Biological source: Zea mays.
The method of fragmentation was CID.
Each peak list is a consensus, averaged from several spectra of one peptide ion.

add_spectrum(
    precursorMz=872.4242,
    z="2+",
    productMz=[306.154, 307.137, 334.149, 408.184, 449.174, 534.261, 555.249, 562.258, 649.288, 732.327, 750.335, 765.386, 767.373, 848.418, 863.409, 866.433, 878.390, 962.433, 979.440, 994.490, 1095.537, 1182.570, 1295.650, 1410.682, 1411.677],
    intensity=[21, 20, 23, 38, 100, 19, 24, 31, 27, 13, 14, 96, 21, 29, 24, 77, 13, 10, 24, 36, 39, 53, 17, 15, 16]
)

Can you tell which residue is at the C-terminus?
K, lysine.

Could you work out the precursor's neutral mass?
Taking the proton mass 1.00728 off the m/z and then multiplying by 2 gives 1742.834 Da.

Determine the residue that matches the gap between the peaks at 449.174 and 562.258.
Taking the difference yields 113.084, in agreement with leucine or isoleucine (L/I), residue mass 113.084.

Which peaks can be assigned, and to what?
a2+ 306.154 | y2+ 307.137 | b2+ 334.149 | y3+ 408.184 | b3+ 449.174 | a4+ 534.261 | y4+ 555.249 | b4+ 562.258 | b5+ 649.288 | b6-H2O+ 732.327 | b6+ 750.335 | y6+ 765.386 | y7-H2O+ 848.418 | precursor-H2O++ 863.409 | y7+ 866.433 | b7+ 878.390 | b8+ 979.440 | y8+ 994.490 | y9+ 1095.537 | y10+ 1182.570 | y11+ 1295.650 | y12+ 1410.682 | y12+ iso1 1411.677

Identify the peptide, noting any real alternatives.
FWDLSTQTPLFTC(+57.02)K, very strong, 99%